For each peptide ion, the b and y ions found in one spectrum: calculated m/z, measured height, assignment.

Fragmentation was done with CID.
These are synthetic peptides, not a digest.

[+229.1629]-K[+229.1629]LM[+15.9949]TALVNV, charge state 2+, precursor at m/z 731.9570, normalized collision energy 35
[700.512,100] = b2
[616.366,51] = y6
[673.418,44] = b8++
[566.862,23] = b6++
[510.320,8] = b5++
[1231.785,3] = b7
[1019.632,2] = b5
[1132.716,2] = b6
[474.801,1] = b4++
[587.428,1] = b1

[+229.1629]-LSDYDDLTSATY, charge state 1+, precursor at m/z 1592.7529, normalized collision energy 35
[938.430,100] = b6
[823.404,49] = b5
[1310.631,40] = b10
[1411.679,40] = b11
[1051.515,39] = b7
[1152.562,28] = b8
[545.313,25] = b3
[1239.594,22] = b9
[708.377,6] = b4

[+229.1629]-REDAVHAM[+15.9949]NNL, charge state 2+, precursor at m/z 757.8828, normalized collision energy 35
[630.341,100] = b3
[692.335,100] = b10++
[701.378,62] = b4
[800.446,62] = b5
[715.319,50] = y6
[885.425,50] = y8
[937.505,50] = b6
[578.260,38] = y5
[504.775,25] = b7++
[635.314,25] = b9++
[1008.542,25] = b7
[469.256,12] = b6++

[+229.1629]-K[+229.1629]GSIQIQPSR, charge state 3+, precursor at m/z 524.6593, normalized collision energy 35
[487.262,100] = y4
[607.387,88] = b7++
[543.358,38] = b6++
[699.429,30] = b9++
[366.244,28] = b3++
[422.786,24] = b4++
[600.346,19] = y5
[359.204,18] = y3
[728.405,15] = y6
[175.119,11] = y1
[294.218,6] = b1++
[322.728,6] = b2++
[493.275,6] = y9++
[841.489,5] = y7
[985.543,5] = y9
[587.428,3] = b1
[731.482,3] = b3
[844.566,3] = b4
[972.624,3] = b5
[1085.708,3] = b6
[464.764,2] = y8++
[644.450,2] = b2
[928.521,2] = y8
[262.151,1] = y2
[421.248,1] = y7++
[1213.767,1] = b7

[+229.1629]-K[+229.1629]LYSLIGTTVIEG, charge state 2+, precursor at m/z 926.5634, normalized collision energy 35
[824.526,100] = b11++
[889.047,69] = b12++
[767.984,36] = b10++
[718.450,31] = b9++
[1176.776,18] = b6
[667.926,10] = b8++
[588.891,9] = b6++
[902.519,7] = y9
[700.512,6] = b2
[789.435,5] = y8
[587.428,4] = b1
[617.402,4] = b7++
[863.576,4] = b3
[1063.692,4] = b5
[1334.845,4] = b8
[1233.797,3] = b7
[1534.961,3] = b10
[518.282,2] = y5
[676.351,2] = y7
[950.608,2] = b4
[1265.699,2] = y12
[1152.615,1] = y11
[1435.892,1] = b9

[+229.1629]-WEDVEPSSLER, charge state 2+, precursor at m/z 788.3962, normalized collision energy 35
[660.319,100] = b3
[916.473,88] = y8
[688.362,82] = y6
[888.430,77] = b5
[1031.500,18] = y9
[1160.543,18] = y10
[1401.674,18] = b10
[545.292,17] = b2
[759.387,17] = b4
[416.250,10] = b1
[817.405,9] = y7
[1072.515,4] = b7
[1159.547,4] = b8
[1272.631,4] = b9
[504.278,3] = y4
[417.246,2] = y3
[591.310,1] = y5

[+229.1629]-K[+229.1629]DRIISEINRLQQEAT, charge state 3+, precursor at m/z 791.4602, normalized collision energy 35
[835.963,100] = y14++
[757.912,98] = y13++
[702.455,69] = b2
[764.467,47] = b9++
[1072.575,44] = y9
[650.903,37] = b7++
[351.731,22] = b2++
[429.782,22] = b3++
[1091.639,19] = b14++
[842.517,17] = b10++
[707.445,15] = b8++
[963.088,14] = b12++
[701.370,12] = y12++
[542.866,10] = b5++
[899.059,10] = b11++
[587.428,8] = b1
[893.476,8] = y15++
[1027.118,8] = b13++
[1288.649,8] = y11
[1514.817,8] = y13
[586.382,7] = b6++
[601.312,7] = y10++
[959.490,7] = y8
[1401.733,7] = y12
[486.324,5] = b4++
[689.346,5] = y6
[845.448,5] = y7
[536.791,3] = y9++
[1084.724,3] = b5
[1127.158,3] = b15++
[1201.617,3] = y10
[576.262,2] = y5
[858.556,2] = b3
[971.640,2] = b4
[1300.799,2] = b7

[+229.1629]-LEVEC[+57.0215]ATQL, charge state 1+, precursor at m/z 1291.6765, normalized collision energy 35
[1160.582,100] = b8
[931.476,67] = b6
[1032.523,66] = b7
[700.408,51] = b4
[860.439,50] = b5
[571.365,23] = b3
[472.297,21] = b2
[949.430,3] = y8

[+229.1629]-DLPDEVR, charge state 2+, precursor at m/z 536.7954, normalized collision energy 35
[670.361,100] = b4
[403.230,83] = y3
[799.404,77] = b5
[274.187,51] = y2
[728.394,45] = y6
[345.197,41] = b1
[898.472,29] = b6
[458.281,27] = b2
[175.119,16] = y1
[615.310,16] = y5
[518.257,4] = y4
[555.334,2] = b3

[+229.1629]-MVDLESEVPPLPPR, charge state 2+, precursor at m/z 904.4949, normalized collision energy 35
[575.306,100] = b3
[1233.684,99] = y11
[1132.576,94] = b8
[676.414,90] = y6
[1033.507,65] = b7
[991.557,47] = y9
[775.482,45] = y7
[817.433,42] = b5
[1348.711,29] = y12
[1447.779,25] = y13
[1120.600,22] = y10
[361.211,21] = b1
[688.390,16] = b4
[369.224,15] = y3
[460.279,15] = b2
[1439.765,9] = b11
[579.361,5] = y5
[1633.871,4] = b13
[1229.629,3] = b9
[482.309,2] = y4
[617.346,2] = y11++
[904.465,2] = b6

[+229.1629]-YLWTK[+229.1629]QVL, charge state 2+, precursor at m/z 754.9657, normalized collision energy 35
[639.884,100] = b6++
[689.418,92] = b7++
[1003.614,27] = y6
[575.855,26] = b5++
[393.234,21] = b1
[506.318,19] = b2
[1116.698,19] = y7
[817.534,17] = y5
[692.397,11] = b3
[716.487,8] = y4
[793.445,6] = b4
[1150.703,2] = b5